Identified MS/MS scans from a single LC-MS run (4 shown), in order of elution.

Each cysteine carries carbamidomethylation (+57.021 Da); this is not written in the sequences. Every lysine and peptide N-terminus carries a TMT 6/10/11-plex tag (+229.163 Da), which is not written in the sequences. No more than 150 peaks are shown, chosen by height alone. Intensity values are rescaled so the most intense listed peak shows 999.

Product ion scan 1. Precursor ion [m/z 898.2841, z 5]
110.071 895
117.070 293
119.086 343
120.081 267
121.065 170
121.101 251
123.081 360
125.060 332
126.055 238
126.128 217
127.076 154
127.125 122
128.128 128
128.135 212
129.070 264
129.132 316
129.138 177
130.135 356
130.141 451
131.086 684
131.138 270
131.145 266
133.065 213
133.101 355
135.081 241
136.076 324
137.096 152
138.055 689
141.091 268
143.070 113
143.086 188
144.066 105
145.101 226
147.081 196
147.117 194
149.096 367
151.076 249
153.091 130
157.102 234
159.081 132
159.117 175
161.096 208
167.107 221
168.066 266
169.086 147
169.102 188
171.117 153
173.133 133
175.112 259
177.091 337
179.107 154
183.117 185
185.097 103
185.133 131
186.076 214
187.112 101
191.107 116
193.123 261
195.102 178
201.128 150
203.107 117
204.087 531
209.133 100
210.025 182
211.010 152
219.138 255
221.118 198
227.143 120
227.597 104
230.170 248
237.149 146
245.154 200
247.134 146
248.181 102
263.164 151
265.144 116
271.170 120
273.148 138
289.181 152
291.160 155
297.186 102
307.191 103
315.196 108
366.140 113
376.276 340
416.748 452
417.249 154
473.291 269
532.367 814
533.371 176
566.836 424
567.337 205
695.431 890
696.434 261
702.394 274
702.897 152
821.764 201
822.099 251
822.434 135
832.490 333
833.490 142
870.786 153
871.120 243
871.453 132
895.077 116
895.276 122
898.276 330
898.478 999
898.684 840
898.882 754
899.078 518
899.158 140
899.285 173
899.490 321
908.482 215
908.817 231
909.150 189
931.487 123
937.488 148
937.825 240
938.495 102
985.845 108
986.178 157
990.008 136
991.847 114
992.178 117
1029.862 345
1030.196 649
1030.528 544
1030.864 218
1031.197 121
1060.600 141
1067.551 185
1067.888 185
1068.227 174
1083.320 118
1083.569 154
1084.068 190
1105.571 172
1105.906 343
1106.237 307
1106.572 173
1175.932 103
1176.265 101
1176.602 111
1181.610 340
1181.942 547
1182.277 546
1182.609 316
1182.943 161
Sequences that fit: {"STLKEDVGDEGEEEKEFISYNINIDIHYGVK": "99%"}
Modifications: only the fixed ones
Error: +6.1 ppm
Protein: Cytoplasmic dynein 1 heavy chain 1 (Dync1h1, Q9JHU4)
Marked peaks: parent(5+) 13C 898.478, imm. H 110.071, y4 695.431, parent(5+) 13C2 898.684, y3 532.367, parent(5+) 13C3 898.882, b21(3+) 13C 1030.196, b25(3+) 13C 1181.942, b25(3+) 13C2 1182.277, b21(3+) 13C2 1030.528, y5(2+) 416.748, reporter 130.141, b6(2+) 566.836, reporter 130.135, b21(3+) 1029.862, b23(3+) 13C 1105.906, b25(3+) 1181.610, y1 376.276, y5 832.490, parent(5+) 898.276, imm. Y 136.076, b25(3+) 13C3 1182.609, reporter 129.132, b23(3+) 13C2 1106.237, b9(2+) 702.394, reporter 131.138, y6(2+) 473.291, imm. F 120.081, reporter 131.145, y4 13C 696.434, b16(3+) 13C 822.099, intact tag 230.170, b17(3+) 13C 871.120, b19(3+) 13C 937.825, b18(3+) 13C 908.817, b21(3+) 13C3 1030.864, reporter 126.128, b18(3+) 908.482, reporter 128.135, b6(2+) 13C 567.337, b16(3+) 821.764, b18(3+) 13C2 909.150, b22(3+) 1067.551, b22(3+) 13C 1067.888, reporter 129.138, y3 13C 533.371, b22(3+) 13C2 1068.227, b23(3+) 13C3 1106.572, b23(3+) 1105.571, y5(2+) 13C 417.249, b17(3+) 870.786, b9(2+) 13C 702.897, b19(3+) 937.488, y5 13C 833.490, y7 1060.600, b16(3+) 13C2 822.434, b17(3+) 13C2 871.453, reporter 128.128, reporter 127.125, b20(3+) 13C 992.178, b20(3+) 991.847

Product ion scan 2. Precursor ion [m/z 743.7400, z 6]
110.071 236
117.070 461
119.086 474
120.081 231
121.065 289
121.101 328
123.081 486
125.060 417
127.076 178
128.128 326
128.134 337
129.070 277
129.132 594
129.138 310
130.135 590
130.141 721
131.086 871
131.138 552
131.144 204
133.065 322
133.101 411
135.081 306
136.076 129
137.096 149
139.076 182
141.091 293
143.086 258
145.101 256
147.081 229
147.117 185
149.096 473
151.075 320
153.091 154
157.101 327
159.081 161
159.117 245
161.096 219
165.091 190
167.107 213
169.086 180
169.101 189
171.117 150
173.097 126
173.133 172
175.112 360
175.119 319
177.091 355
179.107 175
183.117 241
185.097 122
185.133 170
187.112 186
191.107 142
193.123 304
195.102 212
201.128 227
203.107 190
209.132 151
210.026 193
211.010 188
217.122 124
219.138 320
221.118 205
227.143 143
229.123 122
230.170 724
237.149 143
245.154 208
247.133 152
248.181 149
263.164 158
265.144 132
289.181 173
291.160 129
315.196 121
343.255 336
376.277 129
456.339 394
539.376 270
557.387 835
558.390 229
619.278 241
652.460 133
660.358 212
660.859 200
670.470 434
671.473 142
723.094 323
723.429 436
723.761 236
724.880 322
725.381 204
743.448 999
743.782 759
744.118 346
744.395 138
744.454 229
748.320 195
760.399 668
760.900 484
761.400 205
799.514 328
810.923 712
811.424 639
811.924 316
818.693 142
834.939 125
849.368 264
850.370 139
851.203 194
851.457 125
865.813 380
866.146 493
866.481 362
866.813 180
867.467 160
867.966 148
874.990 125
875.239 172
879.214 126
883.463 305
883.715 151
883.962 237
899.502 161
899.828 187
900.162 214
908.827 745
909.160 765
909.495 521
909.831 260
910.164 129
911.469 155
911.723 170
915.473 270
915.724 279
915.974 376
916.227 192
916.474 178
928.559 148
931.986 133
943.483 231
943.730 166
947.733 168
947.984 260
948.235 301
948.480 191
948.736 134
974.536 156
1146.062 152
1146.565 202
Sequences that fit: {"LITLEEEMTKYKPESDELTAEKITEFCHR": "99%"}
Modifications: only the fixed ones
Error: +6.3 ppm
Protein: Protein disulfide-isomerase (P4hb, P09103)
Marked peaks: b3 557.387, b17(3+) 13C 909.160, b17(3+) 908.827, intact tag 230.170, reporter 130.141, y11(2+) 810.923, y10(2+) 760.399, y11(2+) 13C 811.424, reporter 129.132, reporter 130.135, reporter 131.138, b17(3+) 13C2 909.495, b16(3+) 13C 866.146, y10(2+) 13C 760.900, b12(3+) 13C 723.429, b4 670.470, b2 456.339, b16(3+) 865.813, b16(3+) 13C2 866.481, reporter 128.134, b1 343.255, b5 799.514, reporter 128.128, b12(3+) 723.094, y9(2+) 724.880, y1 175.119, y11(2+) 13C2 811.924, reporter 129.138, y18(3+) 883.463, b3-18 539.376, y6 849.368, b17(3+) 13C3 909.831, y4 619.278, imm. H 110.071, b12(3+) 13C2 723.761, imm. F 120.081, b3 13C 558.390, y8(2+) 660.358, y10(2+) 13C2 761.400, y9(2+) 13C 725.381, reporter 131.144, y17(2+) 13C 1146.565, y8(2+) 13C 660.859, y5 748.320, b16(3+) 13C3 866.813, y12(2+) 867.467, y17(2+) 1146.062, y12(2+) 13C 867.966, b6 928.559, b4 13C 671.473, y6 13C 850.370, b4-18 652.460, y13(2+) 931.986, imm. Y 136.076

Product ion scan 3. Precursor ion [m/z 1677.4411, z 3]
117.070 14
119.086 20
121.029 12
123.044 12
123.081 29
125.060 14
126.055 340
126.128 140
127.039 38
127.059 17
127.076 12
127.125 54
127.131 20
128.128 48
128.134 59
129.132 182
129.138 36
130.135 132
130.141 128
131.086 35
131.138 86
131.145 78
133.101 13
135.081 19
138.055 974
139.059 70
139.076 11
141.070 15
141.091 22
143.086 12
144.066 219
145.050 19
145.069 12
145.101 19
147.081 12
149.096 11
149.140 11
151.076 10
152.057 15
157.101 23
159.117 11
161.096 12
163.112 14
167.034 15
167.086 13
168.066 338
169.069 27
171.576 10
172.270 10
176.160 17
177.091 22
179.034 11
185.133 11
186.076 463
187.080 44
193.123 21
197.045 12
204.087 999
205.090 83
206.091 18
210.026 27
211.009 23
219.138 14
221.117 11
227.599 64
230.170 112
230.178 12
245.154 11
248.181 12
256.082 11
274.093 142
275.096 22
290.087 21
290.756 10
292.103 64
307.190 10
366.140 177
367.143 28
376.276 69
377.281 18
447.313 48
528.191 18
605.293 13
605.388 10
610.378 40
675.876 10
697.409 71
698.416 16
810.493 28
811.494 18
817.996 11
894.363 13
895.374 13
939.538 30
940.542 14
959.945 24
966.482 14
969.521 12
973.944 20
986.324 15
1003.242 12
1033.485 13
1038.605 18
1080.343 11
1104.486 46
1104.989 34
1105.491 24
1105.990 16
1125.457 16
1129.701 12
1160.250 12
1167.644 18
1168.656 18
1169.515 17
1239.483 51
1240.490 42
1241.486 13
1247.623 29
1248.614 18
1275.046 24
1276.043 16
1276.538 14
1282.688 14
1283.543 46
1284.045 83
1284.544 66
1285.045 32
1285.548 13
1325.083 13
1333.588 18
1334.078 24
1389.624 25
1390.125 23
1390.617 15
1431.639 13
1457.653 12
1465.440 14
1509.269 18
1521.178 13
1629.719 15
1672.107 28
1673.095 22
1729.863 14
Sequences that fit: {"TCNCETEDYGEKFDENDVITCFANFETDEVELSYAK": "90%"}
Modifications: only the fixed ones
Error: +6.0 ppm
Protein: Heterogeneous nuclear ribonucleoprotein U (Hnrnpu, Q8VEK3)
Marked peaks: reporter 129.132, reporter 126.128, reporter 130.135, reporter 130.141, intact tag 230.170, reporter 131.138, b17(2+) 13C 1284.045, reporter 131.145, y4 697.409, y1 376.276, b17(2+) 13C2 1284.544, reporter 128.134, reporter 127.125, b8 1239.483, reporter 128.128, y2 447.313, b17(2+) 1283.543, b14(2+) 1104.486, b8 13C 1240.490, y3 610.378, reporter 129.138, b14(2+) 13C 1104.989, b17(2+) 13C3 1285.045, y6 939.538, y5 810.493, b19(2+) 1389.624, b14(2+) 13C2 1105.491, b19(2+) 13C 1390.125, reporter 127.131, y8 1167.644, y1 13C 377.281, y5 13C 811.494, y8 13C 1168.656, y7 1038.605, b14(2+) 13C3 1105.990, y4 13C 698.416, b19(2+) 13C2 1390.617, y6 13C 940.542, b3 605.293, b5 894.363, b5 13C 895.374, b8 13C2 1241.486, b20-17(2+) 1431.639

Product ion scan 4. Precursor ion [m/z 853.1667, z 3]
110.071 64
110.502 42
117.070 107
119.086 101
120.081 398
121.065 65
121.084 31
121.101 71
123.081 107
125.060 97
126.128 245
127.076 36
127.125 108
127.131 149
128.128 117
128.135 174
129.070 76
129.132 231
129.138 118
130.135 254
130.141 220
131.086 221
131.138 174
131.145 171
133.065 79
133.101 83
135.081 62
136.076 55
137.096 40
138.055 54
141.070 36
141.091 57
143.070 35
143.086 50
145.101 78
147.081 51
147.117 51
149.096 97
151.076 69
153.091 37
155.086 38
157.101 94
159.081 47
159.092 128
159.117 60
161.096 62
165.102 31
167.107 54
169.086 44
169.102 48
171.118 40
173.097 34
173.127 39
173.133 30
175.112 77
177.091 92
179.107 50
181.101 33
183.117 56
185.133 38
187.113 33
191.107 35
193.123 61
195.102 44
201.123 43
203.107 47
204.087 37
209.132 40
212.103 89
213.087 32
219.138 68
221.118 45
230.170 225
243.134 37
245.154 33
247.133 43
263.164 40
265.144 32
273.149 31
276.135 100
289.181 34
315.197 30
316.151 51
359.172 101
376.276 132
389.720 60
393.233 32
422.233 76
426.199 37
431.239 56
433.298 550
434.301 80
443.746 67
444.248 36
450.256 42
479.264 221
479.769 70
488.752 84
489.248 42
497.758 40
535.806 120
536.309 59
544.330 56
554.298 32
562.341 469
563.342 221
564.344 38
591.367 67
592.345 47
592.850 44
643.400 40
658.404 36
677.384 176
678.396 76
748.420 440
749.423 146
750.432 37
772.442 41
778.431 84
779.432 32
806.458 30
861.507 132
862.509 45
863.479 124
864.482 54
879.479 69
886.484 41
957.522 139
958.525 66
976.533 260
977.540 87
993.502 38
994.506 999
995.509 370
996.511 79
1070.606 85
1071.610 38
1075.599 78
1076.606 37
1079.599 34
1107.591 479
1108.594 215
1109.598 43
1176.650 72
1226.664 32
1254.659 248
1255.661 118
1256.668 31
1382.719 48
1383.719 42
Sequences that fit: {"AISAAENAILEVAVIGQSGTGK": "90%"}
Modifications: only the fixed ones
Error: +9.9 ppm
Protein: Interferon gamma inducible protein 47 (Ifi47, Q99M59)
Marked peaks: y2 433.298, reporter 130.135, reporter 126.128, reporter 129.132, intact tag 230.170, reporter 130.141, reporter 128.135, reporter 131.138, reporter 131.145, reporter 127.131, b8 957.522, y1 376.276, y7 863.479, reporter 129.138, reporter 128.128, reporter 127.125, b9 1070.606, y2 13C 434.301, y5 678.396, y4 591.367, b8 13C 958.525, y7 13C 864.482, b7 886.484, b6 772.442, b5 643.400, b9 13C 1071.610, y6 806.458
Likely also present: YGINTTDIFQTVDLWEGK, charge 3, m/z 853.46; its peaks: b2 450.256, y3 562.341, b3 563.342, b4 677.384, y4 748.420, b5 778.431, y5 861.507, b6 879.479, y6 976.533, b7 994.506, y7 1075.599, b8 1107.591, y8 1176.650, b9 1254.659, b10 1382.719

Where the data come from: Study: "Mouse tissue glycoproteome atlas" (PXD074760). Source species: Mus musculus. RIPA lysis, acetone precipitation, reduction/alkylation, trypsin digestion, TMT11plex labelling per tissue (5 male, 5 female, pooled reference), ZIC-HILIC glycopeptide enrichment; nanoLC on Aurora column, Orbitrap Exploris 240, positive DDA, stepped HCD for glycopeptides. Experimental condition: strain: C57BL/6N; material: small intestine; extract: glycopeptide enriched (ZIC-HILIC); sex: 5 male and 5 female mice plus pooled reference in one TMT set. Protease for the digest: trypsin. Peptides were fragmented with HCD and the spectra were recorded on Orbitrap Exploris 240.